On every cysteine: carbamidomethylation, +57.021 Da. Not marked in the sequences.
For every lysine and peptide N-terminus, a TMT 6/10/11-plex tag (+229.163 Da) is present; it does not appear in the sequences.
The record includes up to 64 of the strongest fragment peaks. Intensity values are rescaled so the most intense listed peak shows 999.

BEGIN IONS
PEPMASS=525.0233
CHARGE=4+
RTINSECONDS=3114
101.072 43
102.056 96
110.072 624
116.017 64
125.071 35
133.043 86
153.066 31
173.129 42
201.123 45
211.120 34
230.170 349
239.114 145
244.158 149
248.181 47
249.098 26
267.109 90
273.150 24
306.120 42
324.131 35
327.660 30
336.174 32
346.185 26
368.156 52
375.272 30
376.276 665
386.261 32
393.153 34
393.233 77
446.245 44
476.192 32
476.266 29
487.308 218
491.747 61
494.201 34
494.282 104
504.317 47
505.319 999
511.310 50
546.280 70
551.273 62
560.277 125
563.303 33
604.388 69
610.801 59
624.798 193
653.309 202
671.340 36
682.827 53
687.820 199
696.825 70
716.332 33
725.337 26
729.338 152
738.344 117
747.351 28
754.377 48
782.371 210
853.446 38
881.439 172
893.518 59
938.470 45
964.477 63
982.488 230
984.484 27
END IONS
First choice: YTCQVTHEGSTVEK
Match probability: 99%
Chemical formula: C84[13C]8H147N21[15N]2O30S | Calculated mass: 2096.0614 Da | Bond coverage: 12 of 13 | Neutral mass: 2096.064 Da
Assignments: 505.32 [y2]; 376.28 [y1]; 110.07 [H immonium]; 230.17 [cleaved tag]; 982.49 [b6]; 487.31 [y2-H2O]; 782.37 [b4]; 653.31 [b9²⁺]; 687.82 [b10-H2O²⁺]; 624.80 [b8²⁺]; 881.44 [b5]; 244.16 [y2-H2O²⁺]; 239.11 [TH internal]; 560.28 [b7²⁺]; 738.34 [b11-H2O²⁺]; 494.28 [b2]; 102.06 [E immonium]; 267.11 [HE internal]; 133.04 [C(cam) immonium]; 393.23 [b1]; 696.83 [b10²⁺]; 604.39 [y3]; 964.48 [b6-H2O]; 551.27 [b7-H2O²⁺]; 368.16 [THE internal]; 754.38 [a4]; 201.12 [VT internal]; 101.07 [Q immonium]; 306.12 [HEG-H2O internal]; 173.13 [VT-CO internal]; 853.45 [a5]; 324.13 [HEG internal]; 211.12 [TH-CO internal]; 476.27 [b2-H2O]; 747.35 [b11²⁺]; 249.10 [HE-H2O internal]

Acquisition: Sampled organism(s): Felis catus. Sample details: material: serum. Digestion protease: trypsin. Note that the instrument was Q Exactive.